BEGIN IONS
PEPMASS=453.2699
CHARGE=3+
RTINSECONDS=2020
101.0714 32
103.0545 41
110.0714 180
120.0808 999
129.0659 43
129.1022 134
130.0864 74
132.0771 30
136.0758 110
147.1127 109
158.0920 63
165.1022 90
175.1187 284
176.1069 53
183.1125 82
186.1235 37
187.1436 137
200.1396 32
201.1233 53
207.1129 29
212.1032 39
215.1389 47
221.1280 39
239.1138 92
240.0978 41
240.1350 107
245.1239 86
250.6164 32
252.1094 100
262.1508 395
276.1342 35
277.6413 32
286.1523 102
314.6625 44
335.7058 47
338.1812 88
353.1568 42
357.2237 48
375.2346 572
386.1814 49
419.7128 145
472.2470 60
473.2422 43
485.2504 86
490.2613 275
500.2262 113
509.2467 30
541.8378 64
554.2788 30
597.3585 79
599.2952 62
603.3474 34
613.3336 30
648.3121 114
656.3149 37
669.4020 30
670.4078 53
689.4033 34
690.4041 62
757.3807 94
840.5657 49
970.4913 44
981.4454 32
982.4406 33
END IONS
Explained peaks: {"101.07": "imm. Q", "120.08": "imm. F", "129.10": "y1-H2O", "130.09": "y1-NH3", "147.11": "y1", "187.14": "y3++", "276.13": "b2", "500.23": "b4-H2O", "541.84": "y9++", "597.36": "y10-NH3++", "840.57": "y7"}
Call: FQNQTLRPILK
How sure: high
Backbone bonds with an ion: 4 of 10
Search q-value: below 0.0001

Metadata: Sample: Maribacter sp. MAR_2009_72. The sample: strain: MAR_2009_72 (DSM 29384); material: cells; medium: HaHa_100V with 0.3 g/L casamino acids; treatment: galactose; dose: 2 g/L; time: harvest at OD600 0.25. enzyme=trypsin. The mass spectrometer used was Q Exactive HF, with HCD as the fragmentation method.